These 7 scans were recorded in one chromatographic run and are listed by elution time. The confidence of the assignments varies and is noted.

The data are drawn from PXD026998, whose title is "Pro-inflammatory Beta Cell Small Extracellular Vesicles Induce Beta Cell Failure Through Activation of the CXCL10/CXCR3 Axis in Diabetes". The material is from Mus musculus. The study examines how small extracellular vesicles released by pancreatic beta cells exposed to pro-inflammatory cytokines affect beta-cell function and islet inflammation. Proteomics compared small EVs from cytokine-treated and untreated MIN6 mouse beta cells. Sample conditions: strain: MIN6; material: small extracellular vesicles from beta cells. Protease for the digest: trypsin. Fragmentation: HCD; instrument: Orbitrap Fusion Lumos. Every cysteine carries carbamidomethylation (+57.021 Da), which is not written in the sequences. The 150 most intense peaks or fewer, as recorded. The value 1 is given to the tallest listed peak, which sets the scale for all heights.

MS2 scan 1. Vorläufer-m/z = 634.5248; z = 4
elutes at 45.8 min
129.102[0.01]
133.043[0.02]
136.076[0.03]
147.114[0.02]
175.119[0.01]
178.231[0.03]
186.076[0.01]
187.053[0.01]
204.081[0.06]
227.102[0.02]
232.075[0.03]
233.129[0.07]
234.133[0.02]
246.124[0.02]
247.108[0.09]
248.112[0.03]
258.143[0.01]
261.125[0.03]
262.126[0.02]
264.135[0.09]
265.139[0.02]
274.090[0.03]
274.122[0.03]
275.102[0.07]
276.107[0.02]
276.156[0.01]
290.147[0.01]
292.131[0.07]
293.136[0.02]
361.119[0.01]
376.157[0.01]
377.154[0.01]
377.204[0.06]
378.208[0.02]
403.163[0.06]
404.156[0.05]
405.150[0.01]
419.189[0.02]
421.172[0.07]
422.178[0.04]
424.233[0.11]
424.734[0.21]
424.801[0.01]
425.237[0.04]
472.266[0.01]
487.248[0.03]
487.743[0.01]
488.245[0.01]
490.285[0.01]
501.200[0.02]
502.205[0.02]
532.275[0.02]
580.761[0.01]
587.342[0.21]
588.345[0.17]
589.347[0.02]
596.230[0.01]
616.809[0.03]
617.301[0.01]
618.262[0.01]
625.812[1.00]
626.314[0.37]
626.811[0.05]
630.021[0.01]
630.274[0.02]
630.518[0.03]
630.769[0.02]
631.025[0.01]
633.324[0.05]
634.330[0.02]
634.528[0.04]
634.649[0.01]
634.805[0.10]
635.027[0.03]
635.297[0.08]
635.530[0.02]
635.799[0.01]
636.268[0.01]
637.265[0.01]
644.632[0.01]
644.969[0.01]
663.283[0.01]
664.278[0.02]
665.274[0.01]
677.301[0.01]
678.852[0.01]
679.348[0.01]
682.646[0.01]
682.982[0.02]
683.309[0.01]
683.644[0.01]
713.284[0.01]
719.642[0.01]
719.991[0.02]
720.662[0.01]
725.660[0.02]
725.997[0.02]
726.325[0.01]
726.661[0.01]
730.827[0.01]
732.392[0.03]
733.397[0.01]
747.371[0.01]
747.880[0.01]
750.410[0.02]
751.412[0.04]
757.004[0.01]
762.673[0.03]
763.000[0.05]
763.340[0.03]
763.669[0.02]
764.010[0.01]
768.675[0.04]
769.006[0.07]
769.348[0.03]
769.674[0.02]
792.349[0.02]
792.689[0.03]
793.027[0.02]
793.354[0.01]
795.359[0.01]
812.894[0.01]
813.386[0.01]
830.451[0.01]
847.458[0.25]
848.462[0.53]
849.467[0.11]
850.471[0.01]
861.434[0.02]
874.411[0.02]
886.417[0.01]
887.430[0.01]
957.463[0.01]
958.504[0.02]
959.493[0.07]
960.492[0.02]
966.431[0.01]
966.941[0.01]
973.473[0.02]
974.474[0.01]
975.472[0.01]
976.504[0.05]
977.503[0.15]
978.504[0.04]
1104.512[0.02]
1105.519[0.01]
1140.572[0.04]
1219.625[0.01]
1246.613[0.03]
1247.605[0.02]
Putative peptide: CAEENCFMHHTEKEVTLEDR
Estimated probability: 90%
Modified residues: only the fixed ones
Calculated monoisotopic mass: 2534.0624 Da
Mass error: +3.0 ppm
Bonds covered: 14 of 19
From protein: Complement C3 (C3, Q2UVX4)
Position in protein: 1511-1530
Annotated peaks: 769.006 [y18^3+i]; 204.081 [a2]; 768.675 [y18^3]; 634.528 [p^4]; 792.689 [y19^3+i]; 232.075 [b2]; 732.392 [y6]; 630.274 [p-NH3^4]; 725.997 [y17^3+i]; 532.275 [y4]; 792.349 [y19^3]; 682.982 [y16^3+i]; 793.027 [y19^3+2i]; 133.043 [a1]; 861.434 [y7]; 419.189 [y3]; 725.660 [y17^3]; 290.147 [y2]; 644.632 [y15^3]; 630.021 [p-H2O^4]; 175.119 [y1]; 361.119 [b3]; 726.325 [y17^3+2i]; 747.371 [y12^2]; 733.397 [y6+i]; 682.646 [y16^3]; 644.969 [y15^3+i]; 726.661 [y17^3+3i]; 812.894 [y13^2]; 1219.625 [y10]
Likely interfering peptide: QYEPYPITEK (2+, m/z 634.32): 147.114 [y1]; 276.156 [y2]; 292.131 [b2]; 377.204 [y3]; 421.172 [b3]; 490.285 [y4]; 587.342 [y5]; 750.410 [y6]; 847.458 [y7]; 976.504 [y8]

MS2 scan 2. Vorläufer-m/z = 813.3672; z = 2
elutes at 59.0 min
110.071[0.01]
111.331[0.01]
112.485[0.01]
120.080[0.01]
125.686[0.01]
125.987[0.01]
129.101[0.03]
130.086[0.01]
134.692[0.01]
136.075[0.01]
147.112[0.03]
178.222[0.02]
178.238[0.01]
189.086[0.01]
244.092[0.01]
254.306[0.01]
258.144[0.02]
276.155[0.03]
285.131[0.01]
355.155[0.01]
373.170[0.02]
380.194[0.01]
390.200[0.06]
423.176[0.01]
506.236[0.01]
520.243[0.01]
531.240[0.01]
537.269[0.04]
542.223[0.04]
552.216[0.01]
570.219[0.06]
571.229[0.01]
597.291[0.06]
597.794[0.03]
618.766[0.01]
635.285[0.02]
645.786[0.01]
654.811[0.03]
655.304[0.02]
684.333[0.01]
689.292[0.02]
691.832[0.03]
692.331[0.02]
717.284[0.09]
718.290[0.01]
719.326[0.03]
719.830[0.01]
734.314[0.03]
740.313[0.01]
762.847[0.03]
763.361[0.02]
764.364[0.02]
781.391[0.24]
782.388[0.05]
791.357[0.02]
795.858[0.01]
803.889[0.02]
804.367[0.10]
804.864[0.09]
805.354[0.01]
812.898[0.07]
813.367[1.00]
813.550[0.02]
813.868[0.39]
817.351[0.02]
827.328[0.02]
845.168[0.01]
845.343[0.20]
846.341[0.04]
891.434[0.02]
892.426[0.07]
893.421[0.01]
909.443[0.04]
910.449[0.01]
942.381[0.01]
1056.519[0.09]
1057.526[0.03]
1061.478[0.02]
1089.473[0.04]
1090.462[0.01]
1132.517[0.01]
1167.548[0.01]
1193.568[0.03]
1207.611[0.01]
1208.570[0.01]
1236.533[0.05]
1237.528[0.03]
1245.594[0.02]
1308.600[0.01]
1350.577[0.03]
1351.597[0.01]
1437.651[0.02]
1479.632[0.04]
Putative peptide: TSEDHFQPFFNEK
Estimated probability: 99%
Modified residues: none
Calculated monoisotopic mass: 1624.7158 Da
Mass error: +2.5 ppm
Bonds covered: 12 of 12
From protein: Prothrombin (F2, P00735)
Position in protein: 318-330
Annotated peaks: 813.367 [p^2]; 813.868 [p^2+i]; 781.391 [y6]; 845.343 [b7]; 804.367 [p-H2O^2]; 717.284 [b6]; 1056.519 [y8]; 804.864 [p-H2O^2+i]; 892.426 [y7-NH3]; 597.291 [y9^2]; 570.219 [b5]; 390.200 [y3]; 782.388 [y6+i]; 1236.533 [b10]; 1089.473 [b9]; 537.269 [y4]; 542.223 [a5]; 909.443 [y7]; 1479.632 [b12]; 846.341 [b7+i]; 1350.577 [b11]; 762.847 [y12^2]; 654.811 [y10^2]; 276.155 [y2]; 1237.528 [b10+i]; 719.326 [y11^2]; 147.112 [y1]; 1057.526 [y8+i]; 597.794 [y9^2+i]; 129.101 [y1-H2O]; 1193.568 [y9]; 817.351 [a7]; 373.170 [y3-NH3]; 635.285 [internal PFFNE]; 891.434 [y7-H2O]; 258.144 [y2-H2O]; 689.292 [a6]; 827.328 [b7-H2O]; 1437.651 [y11]; 1308.600 [y10]; 718.290 [b6+i]; 110.071 [imm H]; 618.766 [b10^2]; 684.333 [y5]; 719.830 [y11^2+i]; 740.313 [b12^2]; 423.176 [b7^2]; 910.449 [y7+i]; 520.243 [y4-NH3]; 506.236 [internal PFFN]; 942.381 [b8]; 244.092 [internal NE]; 120.080 [imm F]; 130.086 [y1-NH3]; 645.786 [y10-H2O^2]; 189.086 [b2]; 552.216 [b5-H2O]

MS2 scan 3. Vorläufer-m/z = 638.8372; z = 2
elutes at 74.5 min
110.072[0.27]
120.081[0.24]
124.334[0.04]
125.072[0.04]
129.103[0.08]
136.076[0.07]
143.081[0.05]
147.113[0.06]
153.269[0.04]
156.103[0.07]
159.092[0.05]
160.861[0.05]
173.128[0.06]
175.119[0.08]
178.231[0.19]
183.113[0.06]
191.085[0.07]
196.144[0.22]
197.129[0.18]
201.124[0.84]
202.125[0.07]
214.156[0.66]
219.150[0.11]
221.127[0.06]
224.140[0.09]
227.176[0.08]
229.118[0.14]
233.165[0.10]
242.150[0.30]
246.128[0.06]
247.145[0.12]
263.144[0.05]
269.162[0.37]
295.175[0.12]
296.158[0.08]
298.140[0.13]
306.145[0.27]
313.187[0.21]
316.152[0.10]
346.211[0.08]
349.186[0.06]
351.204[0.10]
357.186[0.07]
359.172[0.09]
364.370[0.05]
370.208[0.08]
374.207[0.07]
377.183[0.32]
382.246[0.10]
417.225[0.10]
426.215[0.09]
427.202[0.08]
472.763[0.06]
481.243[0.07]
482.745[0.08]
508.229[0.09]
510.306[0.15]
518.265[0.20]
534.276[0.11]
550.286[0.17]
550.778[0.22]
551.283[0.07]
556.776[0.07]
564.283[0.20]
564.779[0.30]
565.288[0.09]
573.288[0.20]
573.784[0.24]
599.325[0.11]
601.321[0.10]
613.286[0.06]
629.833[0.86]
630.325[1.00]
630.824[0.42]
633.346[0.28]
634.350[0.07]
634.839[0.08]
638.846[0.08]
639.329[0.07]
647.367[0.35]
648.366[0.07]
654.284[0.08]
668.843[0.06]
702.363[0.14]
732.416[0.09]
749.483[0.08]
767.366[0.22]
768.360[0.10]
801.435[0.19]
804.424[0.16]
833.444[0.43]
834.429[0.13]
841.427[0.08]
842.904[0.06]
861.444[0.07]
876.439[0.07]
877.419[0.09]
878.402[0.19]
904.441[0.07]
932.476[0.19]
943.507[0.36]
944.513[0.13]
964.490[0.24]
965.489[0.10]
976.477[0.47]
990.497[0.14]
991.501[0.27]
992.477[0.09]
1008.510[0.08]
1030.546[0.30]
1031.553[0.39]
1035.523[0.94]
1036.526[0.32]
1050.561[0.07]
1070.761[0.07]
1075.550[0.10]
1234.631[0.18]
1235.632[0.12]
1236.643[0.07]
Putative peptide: QIAMWHQLHL
Estimated probability: 99%
Modified residues: none
Calculated monoisotopic mass: 1275.6546 Da
Mass error: +4.1 ppm
Bonds covered: 8 of 9
From protein: Synaptotagmin-13 (Syt13, Q9EQT6)
Position in protein: 417-426
Annotated peaks: 630.325 [p-NH3^2]; 1035.523 [y8]; 629.833 [p-H2O^2]; 214.156 [a2]; 833.444 [y6]; 630.824 [p-NH3^2+i]; 269.162 [y2]; 647.367 [y5]; 1036.526 [y8+i]; 242.150 [b2]; 564.779 [b9-NH3^2]; 110.072 [imm H]; 573.784 [b9^2+i]; 964.490 [y7]; 767.366 [b6]; 313.187 [b3]; 573.288 [b9^2]; 518.265 [y8^2]; 564.283 [b9-H2O^2]; 878.402 [b7-NH3]; 510.306 [y4]; 990.497 [b8-H2O]; 295.175 [b3-H2O]; 382.246 [y3]; 417.225 [y6^2]; 965.489 [y7+i]; 426.215 [b4-H2O]; 224.140 [b2-H2O]; 565.288 [internal WHQL]; 877.419 [b7-H2O]; 296.158 [b3-NH3]; 427.202 [b4-NH3]; 1008.510 [b8]; 482.745 [y7^2]; 648.366 [y5+i]; 613.286 [b5-NH3]; 159.092 [imm W]

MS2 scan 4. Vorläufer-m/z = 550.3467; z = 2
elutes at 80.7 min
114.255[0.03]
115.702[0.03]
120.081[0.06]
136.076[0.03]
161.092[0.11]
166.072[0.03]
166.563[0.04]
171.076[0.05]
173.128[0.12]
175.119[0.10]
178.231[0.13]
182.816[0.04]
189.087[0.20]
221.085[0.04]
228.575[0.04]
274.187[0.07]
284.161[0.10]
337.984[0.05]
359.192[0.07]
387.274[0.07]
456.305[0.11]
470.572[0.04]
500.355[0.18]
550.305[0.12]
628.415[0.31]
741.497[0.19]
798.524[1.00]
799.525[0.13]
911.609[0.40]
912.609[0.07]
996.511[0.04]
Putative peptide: TSLGLQLLVR
Estimated probability: 99%
Modified residues: none
Calculated monoisotopic mass: 1098.6761 Da
Mass error: +2.5 ppm
Bonds covered: 8 of 9
From protein: Extracellular matrix organizing protein FRAS1 (Fras1, Q80T14)
Position in protein: 1614-1623
Annotated peaks: 798.524 [y7]; 911.609 [y8]; 628.415 [y5]; 189.087 [b2]; 741.497 [y6]; 500.355 [y4]; 799.525 [y7+i]; 161.092 [a2]; 456.305 [y8^2]; 284.161 [b3-H2O]; 175.119 [y1]; 912.609 [y8+i]; 359.192 [b4]; 274.187 [y2]; 387.274 [y3]; 171.076 [b2-H2O]

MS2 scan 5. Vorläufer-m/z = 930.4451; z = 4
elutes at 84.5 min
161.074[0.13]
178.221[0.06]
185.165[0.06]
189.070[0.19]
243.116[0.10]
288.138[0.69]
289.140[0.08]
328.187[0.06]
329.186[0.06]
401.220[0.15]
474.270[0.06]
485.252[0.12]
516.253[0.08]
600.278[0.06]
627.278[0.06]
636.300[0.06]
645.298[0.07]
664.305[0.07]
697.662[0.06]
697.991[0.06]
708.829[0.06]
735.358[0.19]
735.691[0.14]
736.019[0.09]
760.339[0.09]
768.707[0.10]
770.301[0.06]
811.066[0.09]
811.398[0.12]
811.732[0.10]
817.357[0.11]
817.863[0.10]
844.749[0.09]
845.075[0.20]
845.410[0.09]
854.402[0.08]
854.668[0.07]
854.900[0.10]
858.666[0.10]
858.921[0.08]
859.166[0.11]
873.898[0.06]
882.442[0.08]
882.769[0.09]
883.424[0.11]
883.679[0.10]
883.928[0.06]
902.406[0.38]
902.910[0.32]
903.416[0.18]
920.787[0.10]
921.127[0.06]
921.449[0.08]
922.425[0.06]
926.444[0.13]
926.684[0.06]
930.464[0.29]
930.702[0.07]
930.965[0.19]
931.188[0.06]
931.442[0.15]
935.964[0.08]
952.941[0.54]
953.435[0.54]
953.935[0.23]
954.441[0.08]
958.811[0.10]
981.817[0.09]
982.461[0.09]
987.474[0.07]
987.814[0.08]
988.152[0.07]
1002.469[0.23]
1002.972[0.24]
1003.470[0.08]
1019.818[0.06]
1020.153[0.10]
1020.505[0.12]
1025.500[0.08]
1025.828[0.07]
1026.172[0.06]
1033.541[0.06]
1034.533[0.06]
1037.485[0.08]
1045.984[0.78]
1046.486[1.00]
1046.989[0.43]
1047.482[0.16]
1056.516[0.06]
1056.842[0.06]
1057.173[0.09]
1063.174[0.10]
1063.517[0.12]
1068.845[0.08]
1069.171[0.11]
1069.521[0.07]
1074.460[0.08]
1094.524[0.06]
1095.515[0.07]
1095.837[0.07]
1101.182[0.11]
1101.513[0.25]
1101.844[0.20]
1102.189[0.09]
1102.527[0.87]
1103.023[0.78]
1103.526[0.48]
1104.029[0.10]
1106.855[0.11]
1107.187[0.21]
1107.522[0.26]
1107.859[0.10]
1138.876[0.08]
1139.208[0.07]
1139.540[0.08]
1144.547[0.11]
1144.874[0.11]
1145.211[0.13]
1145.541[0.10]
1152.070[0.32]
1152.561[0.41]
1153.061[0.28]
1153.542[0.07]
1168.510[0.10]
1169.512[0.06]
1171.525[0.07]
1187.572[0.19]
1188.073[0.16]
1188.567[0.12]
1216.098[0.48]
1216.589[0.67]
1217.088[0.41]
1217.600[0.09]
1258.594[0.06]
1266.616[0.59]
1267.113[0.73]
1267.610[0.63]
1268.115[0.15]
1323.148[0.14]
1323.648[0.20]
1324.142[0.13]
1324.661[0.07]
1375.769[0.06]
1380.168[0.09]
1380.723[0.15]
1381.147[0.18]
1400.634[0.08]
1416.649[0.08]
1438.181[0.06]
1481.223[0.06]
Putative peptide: GMVLDENSNNLTGAVISVTGINHDVTSGEHGDYFR
Estimated probability: 99%
Modified residues: none
Calculated monoisotopic mass: 3717.7329 Da
Mass error: +4.9 ppm
Bonds covered: 23 of 34
From protein: Carboxypeptidase N catalytic chain (Cpn1, Q9JJN5)
Position in protein: 344-378
Annotated peaks: 1046.486 [y19^2+i]; 1102.527 [y20^2]; 1103.023 [y20^2+i]; 1045.984 [y19^2]; 1267.113 [y24^2+i]; 288.138 [b3]; 1267.610 [y24^2+2i]; 1266.616 [y24^2]; 953.435 [y17^2+i]; 952.941 [y17^2]; 1216.098 [y23^2]; 1103.526 [y20^2+2i]; 1046.989 [y19^2+2i]; 902.406 [y16^2]; 1152.070 [y21^2]; 902.910 [y16^2+i]; 1107.522 [y31^3+2i]; 1002.972 [y18^2+i]; 1002.469 [y18^2]; 953.935 [y17^2+2i]; 1107.187 [y31^3+i]; 1323.648 [y25^2+i]; 189.070 [b2]; 1187.572 [y22^2]; 735.358 [y20^3]; 903.416 [y16^2+2i]; 1188.073 [y22^2+i]; 1047.482 [y19^2+3i]; 401.220 [b4]; 1268.115 [y24^2+3i]; 735.691 [y20^3+i]; 1323.148 [y25^2]; 1145.211 [y32^3+2i]; 161.074 [a2]; 1324.142 [y25^2+2i]; 1188.567 [y22^2+2i]; 811.398 [y23^3+i]; 485.252 [y3]; 859.166 [y32^4+2i]; 1144.874 [y32^3+i]; 1106.855 [y31^3]; 817.357 [y14^2]; 1144.547 [y32^3]; 883.424 [y33^4]; 817.863 [y14^2+i]; 1104.029 [y20^2+3i]; 811.732 [y23^3+2i]; 1107.859 [y31^3+3i]; 883.679 [y33^4+i]; 1145.541 [y32^3+3i]; 858.666 [y32^4]; 1168.510 [y10]; 844.749 [y24^3]; 1380.168 [y26^2]; 811.066 [y23^3]; 736.019 [y20^3+2i]; 882.769 [y25^3+i]; 760.339 [y13^2]; 1416.649 [b14]; 1025.500 [y29^3]; 1037.485 [y19-NH3^2]; 289.140 [b3+i]; 954.441 [y17^2+3i]; 516.253 [b5]; 987.814 [y28^3+i]; 858.921 [y32^4+i]; 1003.470 [y18^2+2i]; 1074.460 [b10]; 882.442 [y25^3]; 988.152 [y28^3+2i]; 1025.828 [y29^3+i]; 645.298 [b6]; 987.474 [y28^3]; 697.991 [y19^3+i]; 1026.172 [y29^3+2i]; 328.187 [internal VLD]; 883.928 [y33^4+2i]; 627.278 [b6-H2O]; 1169.512 [y10+i]; 329.186 [internal NLT]; 600.278 [y4]; 697.662 [y19^3]; 873.898 [y15^2]

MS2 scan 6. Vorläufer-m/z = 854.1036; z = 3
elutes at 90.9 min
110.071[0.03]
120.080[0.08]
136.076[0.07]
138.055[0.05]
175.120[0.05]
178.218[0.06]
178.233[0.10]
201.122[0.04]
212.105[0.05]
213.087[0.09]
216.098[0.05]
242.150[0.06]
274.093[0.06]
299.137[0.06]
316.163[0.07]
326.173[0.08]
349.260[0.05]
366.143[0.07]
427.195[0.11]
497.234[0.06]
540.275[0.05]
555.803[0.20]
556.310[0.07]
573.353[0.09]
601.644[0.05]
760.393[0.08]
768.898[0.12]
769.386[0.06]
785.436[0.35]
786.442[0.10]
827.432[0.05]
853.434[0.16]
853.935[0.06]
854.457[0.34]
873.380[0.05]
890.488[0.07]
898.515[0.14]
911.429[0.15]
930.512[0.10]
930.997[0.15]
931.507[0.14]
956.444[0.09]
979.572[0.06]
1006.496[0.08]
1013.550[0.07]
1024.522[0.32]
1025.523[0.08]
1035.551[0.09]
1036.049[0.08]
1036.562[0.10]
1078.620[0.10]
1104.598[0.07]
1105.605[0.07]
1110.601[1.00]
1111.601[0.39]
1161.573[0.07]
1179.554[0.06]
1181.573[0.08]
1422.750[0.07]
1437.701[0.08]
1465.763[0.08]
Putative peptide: GGPGDISPVMLPNSQPDLPDVWLR
Estimated probability: 90%
Modified residues: none
Calculated monoisotopic mass: 2559.2792 Da
Mass error: +3.8 ppm
Bonds covered: 10 of 23
From protein: Protein dispatched homolog 2 (Disp2, Q8CIP5)
Position in protein: 1311-1334
Annotated peaks: 1110.601 [y9]; 1111.601 [y9+i]; 785.436 [y6]; 1024.522 [b11]; 555.803 [y9^2]; 911.429 [b10]; 898.515 [y7]; 768.898 [y13^2]; 427.195 [internal PNSQ]; 786.442 [y6+i]; 213.087 [internal PD]; 573.353 [y4]; 1025.523 [b11+i]; 1006.496 [b11-H2O]; 760.393 [y13-NH3^2]; 326.173 [internal PDL]; 556.310 [y9^2+i]; 366.143 [b5-H2O]; 1013.550 [y8]; 497.234 [b6]; 299.137 [internal PNS]; 216.098 [internal SQ]; 175.120 [y1]; 212.105 [b3]

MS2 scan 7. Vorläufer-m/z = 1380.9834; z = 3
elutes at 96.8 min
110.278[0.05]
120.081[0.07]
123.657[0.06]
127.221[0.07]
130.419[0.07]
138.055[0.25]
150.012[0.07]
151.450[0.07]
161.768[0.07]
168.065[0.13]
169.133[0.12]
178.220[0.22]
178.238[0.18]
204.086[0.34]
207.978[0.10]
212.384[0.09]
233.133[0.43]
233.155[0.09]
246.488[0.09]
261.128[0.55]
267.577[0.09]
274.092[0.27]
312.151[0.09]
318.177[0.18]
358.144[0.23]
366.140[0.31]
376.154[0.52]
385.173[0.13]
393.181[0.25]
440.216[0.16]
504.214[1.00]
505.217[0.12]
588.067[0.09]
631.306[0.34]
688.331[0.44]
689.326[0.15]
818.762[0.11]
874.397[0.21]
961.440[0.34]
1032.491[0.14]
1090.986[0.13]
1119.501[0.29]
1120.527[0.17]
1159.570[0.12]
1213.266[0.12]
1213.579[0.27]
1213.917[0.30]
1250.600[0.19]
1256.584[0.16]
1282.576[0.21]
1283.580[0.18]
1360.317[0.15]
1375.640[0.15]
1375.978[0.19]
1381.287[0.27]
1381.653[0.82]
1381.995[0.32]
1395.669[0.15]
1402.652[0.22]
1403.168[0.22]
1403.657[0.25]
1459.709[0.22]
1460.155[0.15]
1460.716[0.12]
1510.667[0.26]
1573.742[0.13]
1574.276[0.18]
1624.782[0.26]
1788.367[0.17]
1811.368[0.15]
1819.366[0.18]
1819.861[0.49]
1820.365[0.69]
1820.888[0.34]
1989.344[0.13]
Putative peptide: M[+15.9949]LDQPFM[+15.9949]TDIIEASSISHMPQLIDIYSASWGPTDNGK
Estimated probability: 70%
Also possible: M[+15.9949]LDQPFMTDIIEASSISHM[+15.9949]PQLIDIYSASWGPTDNGK (prob. 20%)
The site of the modification is ambiguous.
From protein: Neuroendocrine convertase 2 (Pcsk2, P21661)
Position in protein: 239-275
Annotated peaks (first sequence): 504.214 [b4]; 1820.365 [y33^2+2i]; 261.128 [b2]; 376.154 [b3]; 1819.861 [y33^2+i]; 688.331 [y7]; 233.133 [a2]; 631.306 [y6]; 961.440 [y9]; 1119.501 [y11]; 1510.667 [y14]; 358.144 [b3-H2O]; 1402.652 [y26^2]; 874.397 [y8]; 1282.576 [y12]; 1250.600 [b22-H2O^2]; 1283.580 [y12+i]; 1819.366 [y33^2]; 318.177 [y3]; 440.216 [b4-CH4SO]; 689.326 [y13-H2O^2]; 1395.669 [y13]; 1032.491 [y10]; 505.217 [b4+i]; 120.081 [imm F]